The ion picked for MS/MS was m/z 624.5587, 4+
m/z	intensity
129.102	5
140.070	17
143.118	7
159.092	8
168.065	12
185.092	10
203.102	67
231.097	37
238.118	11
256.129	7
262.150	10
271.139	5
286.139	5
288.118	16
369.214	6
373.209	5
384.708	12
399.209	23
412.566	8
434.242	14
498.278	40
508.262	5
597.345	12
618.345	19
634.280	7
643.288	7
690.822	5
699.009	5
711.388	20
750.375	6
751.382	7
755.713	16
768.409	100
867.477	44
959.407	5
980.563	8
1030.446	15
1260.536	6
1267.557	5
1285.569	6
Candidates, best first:
  TEGLDWEDKDAPGTLVGNVVHSR, 99%
Elemental formula: C107H167N31O38; Theoretical neutral mass: 2494.2088 Da; Error: -1.3 ppm; Share of listed intensity explained: 82%; Source protein: Neurexophilin-2 (NXPH2, O95156); Species: Homo sapiens; Order taken from the database: T1-E2, D5-A11, P12-T14, S22-R23
Assigned peaks: 768.409 -> y7, 203.102 -> a2, 867.477 -> y8, 498.278 -> y4, 231.097 -> b2, 399.209 -> y3, 711.388 -> y6, 618.345 -> y12^2+, 755.713 -> y21^3+, 288.118 -> b3, 434.242 -> y8^2+, 384.708 -> y7^2+, 597.345 -> y5, 238.118 -> int(PGT-H2O), 262.150 -> y2, 980.563 -> y9, 159.092 -> Imm-W, 412.566 -> y12^3+, 256.129 -> int(PGT), 751.382 -> y7-NH3, 1260.536 -> b11, 369.214 -> int(PGTL), 286.139 -> int(GLD), 699.009 -> y19^3+, 271.139 -> int(VGN)

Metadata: Source species: Homo sapiens. Fragmentation: HCD.